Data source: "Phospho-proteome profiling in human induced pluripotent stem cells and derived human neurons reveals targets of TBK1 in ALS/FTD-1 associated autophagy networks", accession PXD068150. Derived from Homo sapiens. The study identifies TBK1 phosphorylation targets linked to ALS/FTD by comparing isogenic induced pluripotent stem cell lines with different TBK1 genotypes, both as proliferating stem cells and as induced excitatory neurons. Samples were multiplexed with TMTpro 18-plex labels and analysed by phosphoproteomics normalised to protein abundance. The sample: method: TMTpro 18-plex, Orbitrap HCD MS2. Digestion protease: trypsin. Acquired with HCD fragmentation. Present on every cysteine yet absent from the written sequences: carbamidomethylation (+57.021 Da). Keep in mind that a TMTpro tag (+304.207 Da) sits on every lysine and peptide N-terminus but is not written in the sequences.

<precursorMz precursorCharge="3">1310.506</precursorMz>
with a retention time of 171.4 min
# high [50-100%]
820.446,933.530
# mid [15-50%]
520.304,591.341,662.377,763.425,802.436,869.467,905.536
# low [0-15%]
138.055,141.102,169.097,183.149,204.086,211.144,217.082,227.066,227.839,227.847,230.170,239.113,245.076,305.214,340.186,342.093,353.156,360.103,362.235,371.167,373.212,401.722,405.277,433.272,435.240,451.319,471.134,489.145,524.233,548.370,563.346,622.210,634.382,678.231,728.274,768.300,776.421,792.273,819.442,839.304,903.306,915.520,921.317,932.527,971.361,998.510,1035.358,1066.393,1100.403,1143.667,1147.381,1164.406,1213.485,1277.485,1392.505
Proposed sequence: GASAATGIPLES[Phospho]DEDS[Phospho]NDNDNDIENENCM[Oxidation]HTN
Confidence: almost certain
Mods: phosphorylation on S12, phosphorylation on S16 and oxidation on M29; Elemental formula: C141[13C]7H232N42[15N]2O73P2S2; Matched intensity: 80%; Organism: Homo sapiens; Precursor neutral mass: 3928.496 Da; Order taken from the database: P9-L10, E11-N21, C28-M29, H30-N32
Ions assigned:
ion	m/z
internal IP-CO	183.15
internal IP	211.14
y(2)-NH3+	217.08
internal DE-H2O	227.07
internal HT	239.11
internal DE	245.08
whole tag	305.21
internal PLE	340.19
internal DED-H2O	342.09
y(3)-H2O+	353.16
internal DED	360.10
b(1)+	362.24
y(3)+	371.17
a(2)+	405.28
b(2)+	433.27
b(3)+	520.30
a(4)+	563.35
b(4)+	591.34
internal PLES[Phospho]D	622.21
a(5)+	634.38
b(5)+	662.38
y(5)+	678.23
y(6)-CH4SO+	728.27
b(6)+	763.43
y(6)+	792.27
b(7)-H2O+	802.44
b(7)+	820.45
y(7)-H2O+	903.31
a(8)+	905.54
b(8)-H2O+	915.52
y(7)+	921.32
b(8)+	933.53
y(8)-CH4SO+	971.36
y(8)+	1035.36
y(9)-CH4SO+	1100.40
b(10)+	1143.67
y(9)-NH3+	1147.38
y(9)+	1164.41
y(10)-CH4SO+	1213.49
y(10)+	1277.49
y(11)+	1392.51